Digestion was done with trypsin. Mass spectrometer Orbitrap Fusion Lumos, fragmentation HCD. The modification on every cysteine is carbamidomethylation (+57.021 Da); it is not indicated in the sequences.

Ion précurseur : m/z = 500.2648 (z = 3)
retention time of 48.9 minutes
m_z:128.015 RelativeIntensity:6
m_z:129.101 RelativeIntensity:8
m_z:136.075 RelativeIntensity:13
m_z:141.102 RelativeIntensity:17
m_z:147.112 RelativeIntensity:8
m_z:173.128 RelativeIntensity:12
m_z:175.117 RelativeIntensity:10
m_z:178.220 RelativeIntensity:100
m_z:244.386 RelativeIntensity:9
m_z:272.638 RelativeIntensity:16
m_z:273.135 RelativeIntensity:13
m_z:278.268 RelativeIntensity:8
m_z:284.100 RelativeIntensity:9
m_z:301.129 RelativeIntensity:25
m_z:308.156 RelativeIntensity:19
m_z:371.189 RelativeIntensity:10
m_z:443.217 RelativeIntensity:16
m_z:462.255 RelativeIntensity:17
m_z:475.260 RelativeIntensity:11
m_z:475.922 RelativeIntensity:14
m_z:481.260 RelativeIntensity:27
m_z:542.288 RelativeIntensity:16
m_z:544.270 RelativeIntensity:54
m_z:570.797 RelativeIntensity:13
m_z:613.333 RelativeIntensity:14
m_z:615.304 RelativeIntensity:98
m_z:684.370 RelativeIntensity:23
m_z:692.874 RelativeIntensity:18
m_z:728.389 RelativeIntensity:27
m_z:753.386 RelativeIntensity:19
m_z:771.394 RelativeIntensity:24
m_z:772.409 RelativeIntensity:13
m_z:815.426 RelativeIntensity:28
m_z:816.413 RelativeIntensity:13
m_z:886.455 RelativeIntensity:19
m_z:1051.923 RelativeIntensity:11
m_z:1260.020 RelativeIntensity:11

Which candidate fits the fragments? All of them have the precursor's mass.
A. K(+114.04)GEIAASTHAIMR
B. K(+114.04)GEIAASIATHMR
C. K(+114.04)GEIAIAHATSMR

B, sequence K(+114.04)GEIAASIATHMR.

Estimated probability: 99%
Fragment assignments: y1 at 175.117, y3 at 443.217, y4 at 544.270, y4++ at 272.638, y5 at 615.304, y5++ at 308.156, y6 at 728.389, y7 at 815.426, y8 at 886.455, b4 at 542.288, b5 at 613.333, b6 at 684.370, b7 at 771.394, b7-H2O at 753.386